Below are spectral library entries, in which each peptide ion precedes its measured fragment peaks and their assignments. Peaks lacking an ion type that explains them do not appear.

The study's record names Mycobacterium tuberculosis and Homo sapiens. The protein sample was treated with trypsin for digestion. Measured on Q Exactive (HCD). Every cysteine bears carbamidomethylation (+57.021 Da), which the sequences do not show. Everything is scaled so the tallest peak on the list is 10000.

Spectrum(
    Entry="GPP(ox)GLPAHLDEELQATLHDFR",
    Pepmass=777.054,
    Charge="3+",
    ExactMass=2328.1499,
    msms=[(101.071, 765, "imm. Q"), (110.071, 2485, "imm. H"), (120.080, 2644, "imm. F"), (127.086, 10000, "a2"), (155.081, 4678, "b2"), (171.076, 1201, "P(ox)G internal"), (175.118, 1230, "y1"), (250.117, 417, "b3-18"), (251.149, 568, "HL internal"), (253.092, 388, "HD internal"), (268.128, 715, "b3"), (284.160, 651, "P(ox)GL internal"), (287.639, 580, "y4(2+)"), (306.154, 1230, "PAH internal"), (322.186, 7002, "y2"), (325.149, 1420, "b4"), (366.175, 357, "HLD internal"), (381.212, 442, "PP(ox)GL internal"), (410.238, 1697, "a5"), (419.239, 524, "LPAH internal"), (437.212, 1076, "y3"), (438.232, 1884, "b5"), (452.249, 387, "P(ox)GLPA internal"), (534.265, 666, "PAHLD internal"), (574.270, 1598, "y4"), (589.306, 633, "P(ox)GLPAH internal"), (687.354, 1044, "y5"), (788.401, 1635, "y6"), (859.438, 2148, "y7"), (862.421, 916, "y14(2+)"), (946.463, 2233, "y16(2+)"), (987.495, 1271, "y8"), (1079.535, 582, "y19-17(2+)"), (1088.042, 2133, "y19(2+)"), (1088.542, 3342, "y19(2+) isotope"), (1100.575, 627, "y9"), (1358.662, 441, "y11"), (1473.689, 795, "y12"), (1586.773, 494, "y13")]
)
Confidence in the match: 90%

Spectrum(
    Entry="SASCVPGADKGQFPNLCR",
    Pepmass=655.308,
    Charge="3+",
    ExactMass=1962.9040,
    msms=[(120.081, 1726, "imm. F"), (131.081, 2922, "a2"), (133.043, 1486, "imm. C(cam)"), (155.081, 1251, "PG internal"), (159.076, 3403, "b2"), (175.119, 1125, "y1"), (226.118, 1976, "PGA internal"), (228.097, 431, "b3-18"), (244.128, 1004, "DK internal"), (246.105, 592, "b3"), (248.069, 2340, "SC internal"), (335.149, 548, "y2"), (341.145, 3188, "PGAD internal"), (388.127, 1155, "b4-18"), (406.137, 495, "b4"), (469.240, 1387, "PGADK internal"), (560.289, 1000, "y9(2+)"), (617.803, 465, "y10(2+)"), (659.328, 4768, "y5"), (681.831, 1155, "y12(2+)"), (721.354, 550, "y13-18(2+)"), (721.846, 1137, "y13-17(2+)"), (730.357, 10000, "y13(2+)"), (779.893, 876, "y14(2+)"), (806.395, 2007, "y6"), (934.453, 882, "y7"), (991.475, 4224, "y8"), (1119.571, 1233, "y9"), (1234.599, 493, "y10"), (1459.715, 565, "y13")]
)
Confidence in the match: 99%